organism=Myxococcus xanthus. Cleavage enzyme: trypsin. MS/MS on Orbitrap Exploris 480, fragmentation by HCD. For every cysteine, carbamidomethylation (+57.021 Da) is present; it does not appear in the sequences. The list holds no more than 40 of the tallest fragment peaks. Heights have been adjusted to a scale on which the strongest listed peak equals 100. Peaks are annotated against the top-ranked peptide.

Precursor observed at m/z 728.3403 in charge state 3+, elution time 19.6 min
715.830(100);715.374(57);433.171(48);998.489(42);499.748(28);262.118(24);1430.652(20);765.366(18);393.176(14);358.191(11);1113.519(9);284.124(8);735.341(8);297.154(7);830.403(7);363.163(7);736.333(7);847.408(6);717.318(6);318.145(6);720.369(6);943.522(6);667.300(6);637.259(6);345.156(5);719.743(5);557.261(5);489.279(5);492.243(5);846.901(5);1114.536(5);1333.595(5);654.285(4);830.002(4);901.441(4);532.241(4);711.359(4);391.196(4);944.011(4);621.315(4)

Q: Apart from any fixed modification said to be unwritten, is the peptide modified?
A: No, nothing to report.

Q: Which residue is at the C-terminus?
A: Arginine, written R.

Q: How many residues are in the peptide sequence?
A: It contains 19 residues.

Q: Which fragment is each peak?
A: b2 = 262.12 | int(DPA) = 284.12 | int(PGY) = 318.15 | b3-H2O = 345.16 | y6^2 = 358.19 | b3 = 363.16 | int(QYV) = 391.20 | int(TQY) = 393.18 | int(PGYD) = 433.17 | y4 = 489.28 | int(TQYV) = 492.24 | y9^2 = 499.75 | y10^2 = 557.26 | b5-NH3 = 637.26 | b5 = 654.29 | y12^2 = 667.30 | y6 = 715.37 | y13^2 = 715.83 | b6-H2O = 735.34 | b6-NH3 = 736.33 | y14^2 = 765.37 | y7 = 830.40 | y15^2 = 846.90 | y15^2 isotope = 847.41 | y8 = 901.44 | y9 = 998.49 | y10 = 1113.52 | y12 = 1333.60 | y13 = 1430.65

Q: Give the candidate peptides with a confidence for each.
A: FNTQYVPGYDPADPEGKER
Conf.: firm, 99%

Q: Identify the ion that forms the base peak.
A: m/z 715.830 represents y13^2, namely the last 13 residues (PGYDPADPEGKER), charge 2+.

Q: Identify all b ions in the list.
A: b2, b3 and b5.